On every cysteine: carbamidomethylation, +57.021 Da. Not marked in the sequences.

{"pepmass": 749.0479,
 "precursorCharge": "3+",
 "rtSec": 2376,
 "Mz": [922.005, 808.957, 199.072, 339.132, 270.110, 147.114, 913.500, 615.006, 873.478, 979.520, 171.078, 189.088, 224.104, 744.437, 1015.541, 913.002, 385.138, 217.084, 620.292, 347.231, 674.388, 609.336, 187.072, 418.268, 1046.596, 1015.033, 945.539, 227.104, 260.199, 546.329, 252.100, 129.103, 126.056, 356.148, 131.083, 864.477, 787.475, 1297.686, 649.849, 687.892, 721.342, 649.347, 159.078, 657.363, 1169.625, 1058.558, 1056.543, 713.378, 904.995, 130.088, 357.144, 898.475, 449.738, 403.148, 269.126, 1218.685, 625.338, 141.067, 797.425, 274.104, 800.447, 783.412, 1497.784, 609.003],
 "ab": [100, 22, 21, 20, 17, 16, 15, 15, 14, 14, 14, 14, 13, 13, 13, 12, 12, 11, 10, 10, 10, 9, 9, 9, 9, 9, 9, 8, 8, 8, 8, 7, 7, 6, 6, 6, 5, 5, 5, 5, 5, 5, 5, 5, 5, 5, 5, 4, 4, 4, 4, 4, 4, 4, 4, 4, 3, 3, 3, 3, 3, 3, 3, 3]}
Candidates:
1. ESADPEEIRTATGTLQQASLK [near certain]
Modifications: none; Formula: C93H157N27O37; Precursor error: -0.7 ppm; Share of listed intensity explained: 74%; Backbone bonds with an ion: 18 of 20; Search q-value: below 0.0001; Taxon: Trichoplusia ni
Ions assigned: 129.103 = y1-H2O, 130.088 = y1-NH3, 131.083 = internal SA-CO, 141.067 = internal SA-H2O, 147.114 = y1, 159.078 = internal SA, 187.072 = internal AD, 189.088 = a2, 199.072 = b2-H2O, 217.084 = b2, 227.104 = internal PE, 260.199 = y2, 270.110 = b3-H2O, 274.104 = internal SAD, 347.231 = y3, 356.148 = internal PEE, 385.138 = b4-H2O, 403.148 = b4, 418.268 = y4, 546.329 = y5, 625.338 = internal PEEIR, 657.363 = y6-NH3, 674.388 = y6, 687.892 = y13++, 744.437 = y14++, 787.475 = y7, 800.447 = y15-NH3++, 808.957 = y15++, 864.477 = y16-H2O++, 873.478 = y16++, 913.002 = y17-H2O++, 913.500 = y17-NH3++, 922.005 = y17++, 945.539 = y9, 979.520 = y18++, 1015.033 = y19++, 1015.541 = y19++ iso1, 1046.596 = y10, 1058.558 = y20++, 1218.685 = y12

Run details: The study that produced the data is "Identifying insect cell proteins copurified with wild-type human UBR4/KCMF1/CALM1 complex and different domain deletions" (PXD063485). The biological source of the sample is Trichoplusia ni. Sample conditions: strain: High Five cells; material: purified recombinant human UBR4/KCMF1/CALM1 complex with copurified insect proteins; extract: HisTrap affinity and size-exclusion purification. The enzyme used for digestion was trypsin. MS/MS on Orbitrap Exploris 480, fragmentation by HCD.